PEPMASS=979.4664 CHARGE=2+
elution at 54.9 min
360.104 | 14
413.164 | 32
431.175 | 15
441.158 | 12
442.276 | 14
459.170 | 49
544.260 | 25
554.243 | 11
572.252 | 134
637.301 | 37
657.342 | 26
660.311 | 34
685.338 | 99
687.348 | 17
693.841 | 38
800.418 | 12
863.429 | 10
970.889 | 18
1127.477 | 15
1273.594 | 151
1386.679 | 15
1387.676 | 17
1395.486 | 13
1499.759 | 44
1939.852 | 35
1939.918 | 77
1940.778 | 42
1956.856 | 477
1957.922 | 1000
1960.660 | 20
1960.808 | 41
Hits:
#1 EDDVILPGQEHTYQWK (probable, 90%)
PTMs: none; Chemical formula: C88H128N22O29; Monoisotopic mass: 1956.9218 Da; Error: -1.8 ppm; Share of listed intensity explained: 66%; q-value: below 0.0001; Order not shown by the fragments: E1-D3, P7-K16
Peak annotations:
b(3) 360.104
a(4) 431.175
b(4)-H2O 441.158
b(4) 459.170
a(5) 544.260
b(5)-H2O 554.243
b(5) 572.252
y(10)++ 637.301
a(6) 657.342
b(6) 685.338
y(11)++ 693.841
y(10) 1273.594
y(11) 1386.679
y(11) isotope 1387.676
y(12) 1499.759
precursor 1957.922

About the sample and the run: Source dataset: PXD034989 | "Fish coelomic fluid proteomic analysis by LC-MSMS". Peptides were produced with trypsin as the protease. MS/MS acquired on timsTOF Pro.